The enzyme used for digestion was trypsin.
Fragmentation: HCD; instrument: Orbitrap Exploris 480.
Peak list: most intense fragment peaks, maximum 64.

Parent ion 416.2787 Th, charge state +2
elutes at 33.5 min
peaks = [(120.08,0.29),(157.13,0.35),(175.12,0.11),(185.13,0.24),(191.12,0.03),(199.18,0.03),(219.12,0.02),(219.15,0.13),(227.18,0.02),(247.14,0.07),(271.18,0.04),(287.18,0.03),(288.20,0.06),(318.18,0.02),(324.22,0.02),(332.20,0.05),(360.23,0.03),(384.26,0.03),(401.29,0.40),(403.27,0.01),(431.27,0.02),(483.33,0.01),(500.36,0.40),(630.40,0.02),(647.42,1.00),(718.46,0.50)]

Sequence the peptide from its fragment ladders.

Precursor neutral mass is 830.543 Da (m/z 416.2787, charge state 2+).

Beginning at water plus a proton (19.018), read the y ions from the C-terminus:
y1 175.12: +156.10 = R
y2 288.20: +113.08 = L/I
y3 401.29: +113.09 = L/I
y4 500.36: +99.07 = V
y5 647.42: +147.06 = F
y6 718.46: +71.04 = A
Last y ion to MH+: 113.09 = L/I

b series, read from the N-terminus, starting from a proton (1.007):
b2 185.13: +184.12 = tentatively A + L/I, order unknown
b3 332.20: +147.07 = F
b4 431.27: +99.07 = V
MH+ less water exceeds the last b ion by 382.27, corresponding to residues not identified by this step

The assignment is LAFVILR, and calculation gives its mass as 830.538 Da. The ladders do not distinguish L from I.

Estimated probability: 99%
Identified fragments: 175.12 y1, 288.20 y2, 401.29 y3, 500.36 y4, 647.42 y5, 324.22 y5^2, 718.46 y6, 185.13 b2, 332.20 b3, 431.27 b4, 271.18 y2-NH3, 384.26 y3-NH3, 483.33 y4-NH3, 630.40 y5-NH3, 157.13 a2, 403.27 a4, 191.12 AF-CO internal, 199.18 IL-CO internal, 219.12 AF internal, 219.15 FV-CO internal, 227.18 IL internal, 247.14 FV internal, 318.18 AFV internal, 360.23 FVI internal, 120.08 imm(F)